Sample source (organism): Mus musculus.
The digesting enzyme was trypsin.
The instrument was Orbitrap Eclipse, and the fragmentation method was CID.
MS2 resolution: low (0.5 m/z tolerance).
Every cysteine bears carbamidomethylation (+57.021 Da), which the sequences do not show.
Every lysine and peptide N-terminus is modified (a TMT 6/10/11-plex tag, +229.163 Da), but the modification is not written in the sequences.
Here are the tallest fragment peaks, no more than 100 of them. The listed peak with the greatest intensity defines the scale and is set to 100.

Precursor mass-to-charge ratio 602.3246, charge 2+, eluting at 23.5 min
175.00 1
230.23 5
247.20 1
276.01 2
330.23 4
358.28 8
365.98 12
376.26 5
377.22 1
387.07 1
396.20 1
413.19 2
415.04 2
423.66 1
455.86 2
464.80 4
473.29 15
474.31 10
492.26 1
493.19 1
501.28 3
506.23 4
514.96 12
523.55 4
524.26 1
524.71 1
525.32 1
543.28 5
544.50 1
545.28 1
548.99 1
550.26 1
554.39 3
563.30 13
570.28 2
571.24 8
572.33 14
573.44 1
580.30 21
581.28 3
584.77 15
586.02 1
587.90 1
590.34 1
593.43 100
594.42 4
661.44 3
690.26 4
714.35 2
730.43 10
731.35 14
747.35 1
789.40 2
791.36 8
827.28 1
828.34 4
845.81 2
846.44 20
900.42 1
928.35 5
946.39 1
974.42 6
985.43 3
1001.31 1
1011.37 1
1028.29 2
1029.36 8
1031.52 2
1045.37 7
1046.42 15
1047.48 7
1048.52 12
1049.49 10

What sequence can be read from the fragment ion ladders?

Precursor record: m/z 602.3246 | charge 2+ | neutral mass 1202.635 Da.

Start at 19.018 (water plus a proton) and follow the y series from the C-terminus:
y 413.19: +394.17 = a stretch of undetermined residues
y 661.44: +248.25 = a gap (could be F + T, or M(+15.99) + T, in either order)
y 789.40: +127.96 = Q
y 846.44: +57.04 = G
Delta mass, final y ion to intact peptide (MH+): 357.20 = Q with the terminal +229.16

b fragments, read from the N-terminus, starting with one proton (1.007):
b1 358.28: +357.27 = Q with the terminal +229.16
b3 543.28: +185.00 = a gap (could be A + N, or G + Q, in either order)
b4 690.26: +146.98 = F
b5 791.36: +101.10 = T
b6 928.35: +136.99 = H
b7 1029.36: +101.01 = T
From the last b ion to the whole peptide (MH+ - H2O): 156.27 = R

Matched to QGQFTHTR, 1202.636 Da calc.

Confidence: 0.99
Annotation: 330.23 = a1, 358.28 = b1, 413.19 = y3, 543.28 = b3, 593.43 = p-H2O++, 661.44 = y5, 690.26 = b4, 789.40 = y6, 791.36 = b5, 828.34 = y7-H2O, 846.44 = y7, 928.35 = b6, 1029.36 = b7